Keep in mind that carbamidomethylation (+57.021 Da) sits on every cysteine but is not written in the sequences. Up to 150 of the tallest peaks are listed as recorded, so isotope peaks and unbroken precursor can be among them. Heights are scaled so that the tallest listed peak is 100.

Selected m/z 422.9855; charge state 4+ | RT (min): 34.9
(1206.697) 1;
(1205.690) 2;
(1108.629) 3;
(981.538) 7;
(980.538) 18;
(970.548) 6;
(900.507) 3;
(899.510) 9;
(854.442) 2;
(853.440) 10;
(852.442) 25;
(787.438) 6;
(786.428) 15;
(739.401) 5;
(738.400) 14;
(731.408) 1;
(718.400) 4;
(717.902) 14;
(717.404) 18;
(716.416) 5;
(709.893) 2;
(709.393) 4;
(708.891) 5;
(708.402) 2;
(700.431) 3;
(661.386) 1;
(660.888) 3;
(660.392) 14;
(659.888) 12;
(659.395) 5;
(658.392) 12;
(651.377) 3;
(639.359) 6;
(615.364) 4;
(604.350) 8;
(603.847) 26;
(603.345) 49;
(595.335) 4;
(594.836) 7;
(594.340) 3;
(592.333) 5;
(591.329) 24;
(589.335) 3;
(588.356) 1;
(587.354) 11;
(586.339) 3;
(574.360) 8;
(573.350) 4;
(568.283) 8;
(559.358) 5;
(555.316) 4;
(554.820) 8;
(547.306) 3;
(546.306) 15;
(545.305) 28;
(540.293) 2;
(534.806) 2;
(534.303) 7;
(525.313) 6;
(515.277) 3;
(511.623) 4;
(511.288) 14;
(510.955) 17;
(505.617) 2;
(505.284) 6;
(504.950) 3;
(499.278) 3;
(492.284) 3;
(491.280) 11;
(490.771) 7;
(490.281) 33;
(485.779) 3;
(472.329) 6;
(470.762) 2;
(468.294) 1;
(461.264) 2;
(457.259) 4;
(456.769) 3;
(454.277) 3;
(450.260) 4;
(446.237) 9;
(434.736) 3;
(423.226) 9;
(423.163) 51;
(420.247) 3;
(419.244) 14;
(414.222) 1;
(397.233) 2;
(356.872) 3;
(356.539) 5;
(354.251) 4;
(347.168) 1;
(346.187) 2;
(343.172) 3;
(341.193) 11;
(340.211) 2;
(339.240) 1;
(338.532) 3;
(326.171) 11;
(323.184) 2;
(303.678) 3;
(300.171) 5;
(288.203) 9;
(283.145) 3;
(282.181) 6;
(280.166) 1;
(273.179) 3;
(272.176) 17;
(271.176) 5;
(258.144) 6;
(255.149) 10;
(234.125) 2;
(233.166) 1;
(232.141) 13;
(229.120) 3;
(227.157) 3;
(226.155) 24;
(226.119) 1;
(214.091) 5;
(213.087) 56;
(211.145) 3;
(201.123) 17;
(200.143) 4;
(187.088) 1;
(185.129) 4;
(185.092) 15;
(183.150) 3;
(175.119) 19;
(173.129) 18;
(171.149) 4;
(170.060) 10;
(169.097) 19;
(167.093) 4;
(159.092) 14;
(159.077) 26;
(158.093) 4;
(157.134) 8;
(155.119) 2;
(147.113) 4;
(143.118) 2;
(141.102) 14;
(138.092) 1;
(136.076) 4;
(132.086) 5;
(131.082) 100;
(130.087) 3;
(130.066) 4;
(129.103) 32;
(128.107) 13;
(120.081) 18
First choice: SAPDLPKKNFTAMLR
How sure: near certain, 99%
Mods: none; Elemental formula: C75H125N21O21S; Precursor mass error: +2.9 ppm; Matched intensity: 60%; Bond coverage: 13 of 14; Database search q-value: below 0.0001
Interpreted peaks: 175.119 [y1+], 288.203 [y2+], 419.244 [y3+], 490.281 [y4+], 591.329 [y5+], 738.400 [y6+], 852.442 [y7+], 980.538 [y8+], 490.771 [y8++], 1108.629 [y9+], 554.820 [y9++], 1205.690 [y10+], 603.345 [y10++], 659.888 [y11++], 717.404 [y12++], 510.955 [y13+++], 159.077 [b2+], 158.093 [y1-NH3+], 271.176 [y2-NH3+], 594.340 [y10-H2O++], 594.836 [y10-NH3++], 651.377 [y11-NH3++], 708.402 [y12-H2O++], 708.891 [y12-NH3++], 131.082 [a2+], 141.102 [internal AP-CO], 169.097 [internal AP], 183.150 [internal LP-CO], 185.092 [internal PD-CO], 201.123 [internal DL-CO], 211.145 [internal LP], 213.087 [internal PD], 226.155 [internal PK], 229.120 [internal DL], 326.171 [internal PDL], 339.240 [internal LPK], 354.251 [internal PKK], 423.226 [internal PDLP], 468.294 [internal PKKN], 615.364 [internal PKKNF], 120.081 [imm. F], 132.086 [a2+ M+1], 214.091 [internal PD M+1], 227.157 [internal PK M+1], 420.247 [y3+ M+1], 491.280 [y4+ M+1], 492.284 [y4+ M+2], 511.288 [y13+++ M+1], 511.623 [y13+++ M+2], 592.333 [y5+ M+1], 595.335 [y10-NH3++ M+1], 603.847 [y10++ M+1], 604.350 [y10++ M+2], 660.392 [y11++ M+1], 660.888 [y11++ M+2], 661.386 [y11++ M+3], 709.393 [y12-NH3++ M+1], 709.893 [y12-NH3++ M+2], 717.902 [y12++ M+1], 718.400 [y12++ M+2], 739.401 [y6+ M+1], 853.440 [y7+ M+1], 854.442 [y7+ M+2], 981.538 [y8+ M+1], 1206.697 [y10+ M+1]

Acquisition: Sample: Burkholderia sp. H5.7(2011). The sample: strain: SRS-46; genome: SAMN08567954; material: cells; treatment: uranyl nitrate; dose: 1000 µM uranium; time: 1 day; medium: 4 M medium with 0.04% yeast extract. Proteins were digested with trypsin. MS instrument: Q Exactive.